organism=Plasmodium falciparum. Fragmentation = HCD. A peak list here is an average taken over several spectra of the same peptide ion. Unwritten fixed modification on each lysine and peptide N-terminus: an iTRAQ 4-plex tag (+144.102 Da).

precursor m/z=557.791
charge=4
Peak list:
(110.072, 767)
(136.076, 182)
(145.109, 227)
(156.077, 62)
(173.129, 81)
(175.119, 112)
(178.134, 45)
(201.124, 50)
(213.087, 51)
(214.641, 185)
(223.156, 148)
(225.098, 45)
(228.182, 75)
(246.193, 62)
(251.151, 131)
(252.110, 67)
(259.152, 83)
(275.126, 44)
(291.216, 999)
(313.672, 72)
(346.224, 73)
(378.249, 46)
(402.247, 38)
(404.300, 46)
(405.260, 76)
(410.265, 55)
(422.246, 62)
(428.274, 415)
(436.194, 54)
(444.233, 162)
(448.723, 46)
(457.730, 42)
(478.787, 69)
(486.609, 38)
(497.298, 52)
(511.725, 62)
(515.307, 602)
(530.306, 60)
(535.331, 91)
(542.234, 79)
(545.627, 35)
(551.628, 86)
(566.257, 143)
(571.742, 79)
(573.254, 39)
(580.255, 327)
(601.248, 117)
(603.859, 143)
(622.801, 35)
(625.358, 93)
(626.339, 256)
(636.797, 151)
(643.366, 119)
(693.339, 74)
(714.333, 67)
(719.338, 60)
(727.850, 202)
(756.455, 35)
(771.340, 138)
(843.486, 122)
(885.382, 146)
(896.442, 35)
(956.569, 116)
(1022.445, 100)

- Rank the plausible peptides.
  NANDPDNHHILSIQSHK
Confidence in the match: 99%

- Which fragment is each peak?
  imm. H at 110.072 | whole tag at 145.109 | LS-CO internal at 173.129 | LS internal at 201.124 | DP internal at 213.087 | y2++ at 214.641 | HI-CO internal at 223.156 | SH internal at 225.098 | HI internal at 251.151 | NH internal at 252.110 | b1 at 259.152 | HH internal at 275.126 | y1 at 291.216 | y4-NH3++ at 313.672 | y2-H2O at 410.265 | y6++ at 422.246 | y2 at 428.274 | b3 at 444.233 | y7++ at 478.787 | y11+++ at 486.609 | y3-H2O at 497.298 | b8++ at 511.725 | y3 at 515.307 | y8++ at 535.331 | b4-NH3 at 542.234 | b9-NH3++ at 571.742 | b9++ at 580.255 | PDNHH internal at 601.248 | y9++ at 603.859 | y4-H2O at 625.358 | y4-NH3 at 626.339 | b10++ at 636.797 | y4 at 643.366 | b11++ at 693.339 | PDNHHI internal at 714.333 | b12-H2O++ at 727.850 | y5 at 756.455 | b6 at 771.340 | y6 at 843.486 | b7 at 885.382 | y7 at 956.569 | b8 at 1022.445

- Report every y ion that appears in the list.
  y1, y2, y3, y4, y5, y6, y7, y8, y9 and y11.